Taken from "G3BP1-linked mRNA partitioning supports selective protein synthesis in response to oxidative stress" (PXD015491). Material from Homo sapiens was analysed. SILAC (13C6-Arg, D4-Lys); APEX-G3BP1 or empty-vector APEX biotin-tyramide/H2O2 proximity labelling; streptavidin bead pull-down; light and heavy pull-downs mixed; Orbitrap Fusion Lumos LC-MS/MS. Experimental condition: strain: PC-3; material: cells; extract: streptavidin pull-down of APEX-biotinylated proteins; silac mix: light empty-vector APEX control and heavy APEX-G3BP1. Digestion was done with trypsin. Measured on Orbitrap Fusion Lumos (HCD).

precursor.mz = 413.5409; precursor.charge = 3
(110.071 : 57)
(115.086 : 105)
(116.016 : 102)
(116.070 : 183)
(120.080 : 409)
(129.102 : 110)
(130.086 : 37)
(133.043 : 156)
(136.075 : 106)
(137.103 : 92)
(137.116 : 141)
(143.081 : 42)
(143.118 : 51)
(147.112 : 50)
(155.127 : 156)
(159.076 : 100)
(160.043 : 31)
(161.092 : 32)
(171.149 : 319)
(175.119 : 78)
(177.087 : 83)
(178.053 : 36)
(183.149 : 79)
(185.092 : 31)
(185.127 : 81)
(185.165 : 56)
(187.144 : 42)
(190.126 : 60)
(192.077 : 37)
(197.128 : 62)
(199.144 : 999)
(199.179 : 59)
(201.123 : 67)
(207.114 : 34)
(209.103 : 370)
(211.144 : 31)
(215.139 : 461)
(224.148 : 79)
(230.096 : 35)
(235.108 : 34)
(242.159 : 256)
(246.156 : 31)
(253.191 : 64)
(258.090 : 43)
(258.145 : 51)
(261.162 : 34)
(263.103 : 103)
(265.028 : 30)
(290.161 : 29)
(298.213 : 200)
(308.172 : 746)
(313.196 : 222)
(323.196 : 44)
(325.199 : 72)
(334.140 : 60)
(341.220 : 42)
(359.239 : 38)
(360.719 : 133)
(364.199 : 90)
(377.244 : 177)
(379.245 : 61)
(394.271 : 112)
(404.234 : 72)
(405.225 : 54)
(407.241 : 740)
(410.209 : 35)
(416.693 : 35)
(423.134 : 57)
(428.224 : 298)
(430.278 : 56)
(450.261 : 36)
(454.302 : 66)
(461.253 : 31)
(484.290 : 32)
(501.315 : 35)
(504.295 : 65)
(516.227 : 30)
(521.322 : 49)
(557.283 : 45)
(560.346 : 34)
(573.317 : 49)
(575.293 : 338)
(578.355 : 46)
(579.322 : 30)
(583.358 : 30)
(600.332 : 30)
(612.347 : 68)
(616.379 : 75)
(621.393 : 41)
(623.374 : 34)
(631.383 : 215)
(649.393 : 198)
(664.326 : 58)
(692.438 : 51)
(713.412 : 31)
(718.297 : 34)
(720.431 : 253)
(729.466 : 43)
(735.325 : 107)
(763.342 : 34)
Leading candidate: AHVVPC(+57.02)FDASK(+8.01)
Confidence: 99%
Close rivals: none found
PTMs: carbamidomethylation on C6 and a heavy SILAC label on K11
Theoretical neutral mass: 1237.6005 Da
Precursor error: +0.3 ppm
Matched intensity: 40%
Bond coverage: 9 of 10
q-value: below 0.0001
Protein: Filamin-A (FLNA, P21333)
Protein positions: 1152-1162
Neutral mass: 1237.601 Da
Residues the ladder does not order: A1-H2
Identified fragments:
110.07 imm H
120.08 imm F
133.04 imm C(cam)
137.12 y1-H2O
155.13 y1
209.10 b2
224.15 y2-H2O
242.16 y2
290.16 b3-H2O
308.17 b3
313.20 y3
334.14 FDA internal
379.25 a4
407.24 b4
410.21 y4-H2O
416.69 y7 2+
423.13 C(+57.02)FD internal
428.22 y4
504.30 b5
557.28 y5-H2O
575.29 y5
664.33 b6
718.30 y6-NH3
735.33 y6